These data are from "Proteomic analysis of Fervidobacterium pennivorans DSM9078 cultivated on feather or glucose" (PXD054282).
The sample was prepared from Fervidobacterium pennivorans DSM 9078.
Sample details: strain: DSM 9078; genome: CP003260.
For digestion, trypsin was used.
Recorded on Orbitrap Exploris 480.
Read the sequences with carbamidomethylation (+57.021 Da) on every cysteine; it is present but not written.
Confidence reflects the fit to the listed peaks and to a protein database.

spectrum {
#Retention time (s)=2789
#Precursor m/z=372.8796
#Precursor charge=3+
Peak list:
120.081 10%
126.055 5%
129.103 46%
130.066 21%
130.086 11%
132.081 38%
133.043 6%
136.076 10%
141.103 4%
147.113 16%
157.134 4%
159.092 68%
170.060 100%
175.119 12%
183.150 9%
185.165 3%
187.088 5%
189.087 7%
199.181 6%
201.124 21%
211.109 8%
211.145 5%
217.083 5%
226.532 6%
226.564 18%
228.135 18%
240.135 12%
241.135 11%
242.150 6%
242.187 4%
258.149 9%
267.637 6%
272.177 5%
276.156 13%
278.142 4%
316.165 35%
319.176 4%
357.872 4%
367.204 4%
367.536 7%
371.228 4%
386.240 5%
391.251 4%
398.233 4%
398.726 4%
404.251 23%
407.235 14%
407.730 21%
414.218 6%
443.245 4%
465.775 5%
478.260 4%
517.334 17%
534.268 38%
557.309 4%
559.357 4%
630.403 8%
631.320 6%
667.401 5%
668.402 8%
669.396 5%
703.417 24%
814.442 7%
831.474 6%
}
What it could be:
1) WVQWIKEK - 99%
Modified residues: none
Chemical formula: C55H81N13O12
Precursor error: +3.8 ppm
Intensity explained: 37%
Backbone bonds with an ion: 7 of 7
Source protein: Peroxiredoxin (Ferpe_1805, H9UEB5)
Position in protein: 81-88
Measured neutral mass: 1115.617 Da
Residues the ladder does not order: none
Ion assignments: 147.113: y1 | 276.156: y2 | 404.251: y3 | 517.334: y4 | 703.417: y5 | 831.474: y6 | 465.775: y7++ | 414.218: b3 | 129.103: y1-H2O | 130.086: y1-NH3 | 258.149: y2-H2O | 386.240: y3-H2O | 814.442: y6-NH3 | 407.235: y6-H2O++ | 407.730: y6-NH3++ | 367.204: p-NH3+++ | 371.228: int(IKE) | 557.309: int(WIKE) | 159.092: immonium W